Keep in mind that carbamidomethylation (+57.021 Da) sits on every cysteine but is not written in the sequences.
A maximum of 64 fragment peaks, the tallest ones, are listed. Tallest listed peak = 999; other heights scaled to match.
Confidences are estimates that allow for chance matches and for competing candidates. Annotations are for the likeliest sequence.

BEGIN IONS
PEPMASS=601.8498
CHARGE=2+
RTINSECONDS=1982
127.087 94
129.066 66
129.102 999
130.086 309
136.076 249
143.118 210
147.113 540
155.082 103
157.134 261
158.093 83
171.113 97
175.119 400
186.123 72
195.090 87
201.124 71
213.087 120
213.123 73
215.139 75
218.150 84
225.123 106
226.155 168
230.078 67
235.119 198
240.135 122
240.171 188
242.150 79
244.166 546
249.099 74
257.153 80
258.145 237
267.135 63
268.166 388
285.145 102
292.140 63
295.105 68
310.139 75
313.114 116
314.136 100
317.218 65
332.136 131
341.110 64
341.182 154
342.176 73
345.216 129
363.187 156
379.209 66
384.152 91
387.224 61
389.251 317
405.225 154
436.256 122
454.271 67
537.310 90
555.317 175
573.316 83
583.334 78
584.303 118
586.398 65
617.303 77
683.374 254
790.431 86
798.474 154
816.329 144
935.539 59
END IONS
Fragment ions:
- y1 +K, 147.11
- y2 +P, 244.17
- y3 +T, 345.22
- y5 +KL, 586.40
- y7 +PD, 798.47
- y8 +H, 935.54
- b2 +[Delta:H(2)C(2)]-IQ, 268.17
- b3 +H, 405.23
- b5 +PD, 617.30
- y1-H2O, 129.10
- y1-NH3, 130.09
- y2-H2O, 226.16
- a2, 240.17
- int. PDK, 341.18
- int. PDKLT, 555.32
Possible peptides:
* [Delta:H(2)C(2)]-IQHPDKLTPK [85%]
Modified residues: an acetaldehyde adduct on the N-terminus
Calculated mass: 1201.6819 Da
Backbone bonds with an ion: 6 of 9
From protein: LysM domain protein (TDE_0018, Q73RR7)
Taxon: Treponema denticola
Residues whose order the peaks leave open: I1-Q2, P4-D5, K6-L7

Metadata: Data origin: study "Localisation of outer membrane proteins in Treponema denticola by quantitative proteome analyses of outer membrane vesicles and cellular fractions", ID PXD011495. Sample species: Treponema denticola ATCC 35405. The sample: strain: ATCC 35405. Proteins were cut into peptides with trypsin. MS/MS on Q Exactive, fragmentation by HCD.